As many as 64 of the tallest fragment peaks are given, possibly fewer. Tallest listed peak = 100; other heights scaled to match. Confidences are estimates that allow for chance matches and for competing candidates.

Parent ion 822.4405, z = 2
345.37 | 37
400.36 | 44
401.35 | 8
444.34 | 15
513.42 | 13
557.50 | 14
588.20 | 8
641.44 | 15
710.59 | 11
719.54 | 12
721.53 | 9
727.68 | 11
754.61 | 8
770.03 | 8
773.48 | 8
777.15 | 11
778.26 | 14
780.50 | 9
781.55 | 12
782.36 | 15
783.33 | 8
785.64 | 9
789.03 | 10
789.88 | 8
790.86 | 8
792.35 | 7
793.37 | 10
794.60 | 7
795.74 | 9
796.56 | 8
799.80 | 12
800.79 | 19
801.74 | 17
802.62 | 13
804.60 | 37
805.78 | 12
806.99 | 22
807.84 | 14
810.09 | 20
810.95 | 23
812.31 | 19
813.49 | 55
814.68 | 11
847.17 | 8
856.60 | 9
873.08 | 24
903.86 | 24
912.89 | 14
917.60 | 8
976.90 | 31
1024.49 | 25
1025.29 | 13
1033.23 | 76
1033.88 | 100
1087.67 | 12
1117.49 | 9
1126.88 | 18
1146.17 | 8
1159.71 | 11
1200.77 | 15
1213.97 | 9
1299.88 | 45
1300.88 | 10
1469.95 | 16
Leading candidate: Q(+0.98)LGMSPSQSGLLVGIR
Assignment confidence: strong, 95%
PTMs: deamidation on Q1
Chemical formula: C70H122N20O23S
Explained intensity: 26%
Bond coverage: 8 of 15
Protein: Major facilitator superfamily domain-containing protein 6 (Mfsd6, Q8CBH5)
Protein's organism: Mus musculus
Residues the ladder does not order: Q1-M4, P6-Q8, G10-L11, G14-I15
Matched peaks: y3+ (345.37) | y4+ (444.34) | y5+ (557.50) | y7+ (727.68) | y8+ (814.68) | y11+ (1126.88) | y12+ (1213.97) | b9+ (917.60) | b11+ (1087.67) | b12+ (1200.77) | b13+ (1299.88) | b15+ (1469.95) | y7-NH3+ (710.59) | prec-H2O++ (813.49) | b13+ isotope (1300.88)

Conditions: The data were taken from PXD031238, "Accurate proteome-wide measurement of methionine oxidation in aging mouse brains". The sample originates from Mus musculus. The proteins had been digested by trypsin. For these measurements the instrument was Orbitrap Fusion Lumos and fragmentation was done by CID. MS2 resolution: low (0.5 m/z tolerance).